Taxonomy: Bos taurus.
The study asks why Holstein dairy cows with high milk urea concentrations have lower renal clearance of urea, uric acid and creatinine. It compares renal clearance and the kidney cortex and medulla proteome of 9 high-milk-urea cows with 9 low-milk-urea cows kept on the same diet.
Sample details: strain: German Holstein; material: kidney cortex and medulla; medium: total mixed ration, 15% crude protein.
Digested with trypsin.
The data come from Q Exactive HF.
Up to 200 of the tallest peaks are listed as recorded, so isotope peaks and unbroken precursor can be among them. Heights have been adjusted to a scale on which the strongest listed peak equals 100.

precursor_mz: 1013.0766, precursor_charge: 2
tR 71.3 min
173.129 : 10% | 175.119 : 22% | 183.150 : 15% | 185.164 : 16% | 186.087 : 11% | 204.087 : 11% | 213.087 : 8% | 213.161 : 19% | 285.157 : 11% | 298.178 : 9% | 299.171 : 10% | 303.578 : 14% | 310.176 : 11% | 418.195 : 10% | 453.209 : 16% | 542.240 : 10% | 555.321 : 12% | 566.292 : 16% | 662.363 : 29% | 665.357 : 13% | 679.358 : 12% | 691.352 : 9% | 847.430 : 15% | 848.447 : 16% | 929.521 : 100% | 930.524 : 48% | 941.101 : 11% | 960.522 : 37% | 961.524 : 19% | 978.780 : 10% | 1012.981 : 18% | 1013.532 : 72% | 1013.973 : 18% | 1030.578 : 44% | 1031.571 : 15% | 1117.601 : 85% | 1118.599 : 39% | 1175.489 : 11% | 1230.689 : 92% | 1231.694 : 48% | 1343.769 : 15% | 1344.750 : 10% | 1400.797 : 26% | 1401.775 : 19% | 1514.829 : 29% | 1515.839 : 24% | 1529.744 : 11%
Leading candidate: LVIGQNGILSTPAVSC[Propionamide]IIR (99%)
Modified residues: propionamide on C16
Formula: C89H157N25O26S
Monoisotopic mass: 2024.1452 Da
Error: -3.2 ppm
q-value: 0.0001
From protein: Phosphoglucomutase-1 (PGM1, Q08DP0)
Position in protein: 86-104
Taxon: Bos taurus
Measured neutral mass: 2024.139 Da
Order not fixed by the main ion series: L1-V2, I3-Q5, P12-V14, S15-I18
Labelled peaks: 175.119 (y1); 185.164 (a2); 186.087 (internal GQ); 213.161 (b2); 285.157 (internal NGI); 299.171 (internal IGQ); 662.363 (y5); 665.357 (b7-NH3); 929.521 (y8); 930.524 (y8 isotope); 1030.578 (y9); 1117.601 (y10); 1118.599 (y10 isotope); 1230.689 (y11); 1231.694 (y11 isotope); 1343.769 (y12); 1400.797 (y13); 1514.829 (y14); 1515.839 (y14 isotope)